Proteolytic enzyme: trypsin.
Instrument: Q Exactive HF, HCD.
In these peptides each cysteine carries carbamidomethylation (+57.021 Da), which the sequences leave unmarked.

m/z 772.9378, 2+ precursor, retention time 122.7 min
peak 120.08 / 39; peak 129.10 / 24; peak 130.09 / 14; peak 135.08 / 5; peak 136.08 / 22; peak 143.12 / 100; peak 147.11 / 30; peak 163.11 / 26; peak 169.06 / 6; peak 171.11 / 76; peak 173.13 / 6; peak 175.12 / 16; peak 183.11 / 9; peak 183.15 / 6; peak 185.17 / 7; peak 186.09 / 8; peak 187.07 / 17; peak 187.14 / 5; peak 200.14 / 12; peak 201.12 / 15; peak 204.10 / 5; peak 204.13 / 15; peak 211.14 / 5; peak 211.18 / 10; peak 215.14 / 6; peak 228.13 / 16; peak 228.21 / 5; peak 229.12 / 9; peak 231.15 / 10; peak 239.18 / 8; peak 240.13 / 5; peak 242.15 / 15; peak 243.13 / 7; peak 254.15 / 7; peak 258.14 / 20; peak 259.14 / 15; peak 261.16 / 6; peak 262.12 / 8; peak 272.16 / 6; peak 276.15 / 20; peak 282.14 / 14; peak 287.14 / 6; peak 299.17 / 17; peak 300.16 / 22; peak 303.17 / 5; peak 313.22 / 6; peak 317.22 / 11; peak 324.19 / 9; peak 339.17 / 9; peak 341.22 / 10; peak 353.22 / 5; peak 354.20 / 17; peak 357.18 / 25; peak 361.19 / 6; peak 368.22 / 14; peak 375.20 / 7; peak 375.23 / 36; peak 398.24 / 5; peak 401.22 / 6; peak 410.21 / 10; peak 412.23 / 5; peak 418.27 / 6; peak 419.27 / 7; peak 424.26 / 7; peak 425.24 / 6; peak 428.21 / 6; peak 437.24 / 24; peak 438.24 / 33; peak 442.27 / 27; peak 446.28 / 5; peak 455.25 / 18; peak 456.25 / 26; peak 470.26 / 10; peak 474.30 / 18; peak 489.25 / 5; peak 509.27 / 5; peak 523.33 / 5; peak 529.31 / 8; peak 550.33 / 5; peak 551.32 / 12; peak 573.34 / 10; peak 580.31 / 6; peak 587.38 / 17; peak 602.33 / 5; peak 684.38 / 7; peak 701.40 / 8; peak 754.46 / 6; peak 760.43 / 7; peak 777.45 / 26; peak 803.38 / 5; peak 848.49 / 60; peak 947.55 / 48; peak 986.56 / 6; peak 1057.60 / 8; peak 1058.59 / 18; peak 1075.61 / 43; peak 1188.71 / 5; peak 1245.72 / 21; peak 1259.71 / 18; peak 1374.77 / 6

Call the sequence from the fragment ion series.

The precursor is at m/z 772.9378, its charge is 2+, and its neutral mass is 1543.861 Da.

In the y series, reading runs from the C-terminus and begins at water plus a proton (19.018):
y1 147.11: +128.09 = K
y2 276.15: +129.04 = E
y3 375.23: +99.08 = V
y5 587.38: +212.15 = tentatively L/I + V, order unknown
y6 777.45: +190.07 = W(+3.99)
y7 848.49: +71.04 = A
y8 947.55: +99.06 = V
y9 1075.61: +128.06 = Q
y10 1188.71: +113.10 = L/I
y11 1245.72: +57.01 = G
y12 1374.77: +129.05 = E
Last y ion to whole peptide (MH+): 170.10 = tentatively A + V, or G + L/I, order unknown

b ions in order from the N-terminus, measured from a proton (1.007):
b2 171.11: +170.10 = tentatively A + V, or G + L/I, order unknown
b3 300.16: +129.05 = E
b4 357.18: +57.02 = G
b5 470.26: +113.08 = L/I

Reading, N- to C-terminus: [170.10]EGLQVAW[+3.9949][212.15]VEK (unresolved stretches are given as masses). I and L are not distinguished.

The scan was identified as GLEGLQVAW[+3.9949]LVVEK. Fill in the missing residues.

- GL: calculated 170.106, observed 170.10
- LV: calculated 212.152, observed 212.15
Total: 1543.861 Da calculated, 1543.861 Da from the precursor.

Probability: 90%
Peak annotations: [(143.12, "a(2)"), (171.11, "b(2)"), (848.49, "y(7)"), (947.55, "y(8)"), (1075.61, "y(9)"), (375.23, "y(3)"), (147.11, "y(1)"), (442.27, "a(5)"), (777.45, "y(6)"), (357.18, "b(4)"), (129.10, "y(1)-H2O"), (300.16, "b(3)"), (1245.72, "y(11)"), (276.15, "y(2)"), (258.14, "y(2)-H2O"), (1058.59, "y(9)-NH3"), (299.17, "internal GLQ"), (187.07, "internal EG"), (587.38, "y(5)"), (228.13, "internal QV"), (201.12, "internal VE-CO"), (242.15, "internal LQ"), (282.14, "b(3)-H2O"), (130.09, "y(1)-NH3"), (200.14, "internal QV-CO"), (470.26, "b(5)"), (341.22, "internal LQV"), (339.17, "b(4)-H2O"), (229.12, "internal VE"), (1057.60, "y(9)-H2O"), (529.31, "y(9)-H2O^2+"), (262.12, "internal AW[+3.9949]"), (375.20, "internal AW[+3.9949]L"), (243.13, "internal LE"), (760.43, "y(6)-NH3"), (361.19, "internal VAW[+3.9949]"), (272.16, "a(3)"), (428.21, "internal EGLQ"), (1374.77, "y(12)"), (580.31, "b(6)-H2O"), (215.14, "internal LE-CO"), (169.06, "internal EG-H2O"), (398.24, "internal GLQV"), (1188.71, "y(10)"), (489.25, "internal QVAW[+3.9949]")]